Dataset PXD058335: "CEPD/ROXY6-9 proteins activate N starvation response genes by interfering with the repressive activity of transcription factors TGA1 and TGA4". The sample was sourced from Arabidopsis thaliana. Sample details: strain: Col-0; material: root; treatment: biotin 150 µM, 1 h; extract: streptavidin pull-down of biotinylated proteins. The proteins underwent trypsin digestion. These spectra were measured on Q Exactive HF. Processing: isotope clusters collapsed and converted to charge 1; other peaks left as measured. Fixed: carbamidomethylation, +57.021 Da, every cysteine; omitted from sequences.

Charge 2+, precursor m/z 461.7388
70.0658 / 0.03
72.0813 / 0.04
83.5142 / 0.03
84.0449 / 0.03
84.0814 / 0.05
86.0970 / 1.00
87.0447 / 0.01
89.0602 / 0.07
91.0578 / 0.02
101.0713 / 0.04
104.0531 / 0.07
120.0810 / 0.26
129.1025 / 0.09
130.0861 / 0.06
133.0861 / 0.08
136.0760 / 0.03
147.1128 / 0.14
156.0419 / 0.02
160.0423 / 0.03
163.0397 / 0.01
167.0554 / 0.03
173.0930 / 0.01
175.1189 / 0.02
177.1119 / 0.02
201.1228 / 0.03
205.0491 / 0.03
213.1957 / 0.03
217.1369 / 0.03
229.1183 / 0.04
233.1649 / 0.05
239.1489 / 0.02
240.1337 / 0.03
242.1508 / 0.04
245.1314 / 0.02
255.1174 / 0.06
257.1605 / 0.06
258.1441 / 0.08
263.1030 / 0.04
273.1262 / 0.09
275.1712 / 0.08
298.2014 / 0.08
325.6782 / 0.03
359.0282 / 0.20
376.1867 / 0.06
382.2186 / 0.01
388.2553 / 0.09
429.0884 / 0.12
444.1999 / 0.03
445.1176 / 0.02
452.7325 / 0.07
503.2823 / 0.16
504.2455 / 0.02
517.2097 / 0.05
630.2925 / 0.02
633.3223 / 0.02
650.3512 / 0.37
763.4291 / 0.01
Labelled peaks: [(84.0449, "imm. Q-NH3"), (84.0814, "imm. K-NH3"), (86.0970, "imm. L/I"), (101.0713, "imm. Q"), (104.0531, "imm. M"), (120.0810, "imm. F"), (129.1025, "y1-H2O"), (130.0861, "y1-NH3"), (147.1128, "y1"), (160.0423, "b1"), (201.1228, "int. DI-CO"), (229.1183, "int. DI"), (242.1508, "int. IQ"), (245.1314, "a2"), (255.1174, "b2-H2O"), (257.1605, "y2-H2O"), (258.1441, "y2-NH3"), (263.1030, "int. FD"), (273.1262, "b2"), (275.1712, "y2"), (325.6782, "y5(2+)"), (376.1867, "int. LFD"), (382.2186, "y6(2+)"), (388.2553, "y3"), (452.7325, "precursor-H2O(2+)"), (503.2823, "y4"), (504.2455, "int. FDIQ"), (517.2097, "b4-H2O"), (630.2925, "b5-H2O"), (633.3223, "y5-NH3"), (650.3512, "y5"), (763.4291, "y6")]
What it could be: {"(+27.99)-MLFDIQK": "leaning, 75%"}
Precursor neutral mass: 921.463 Da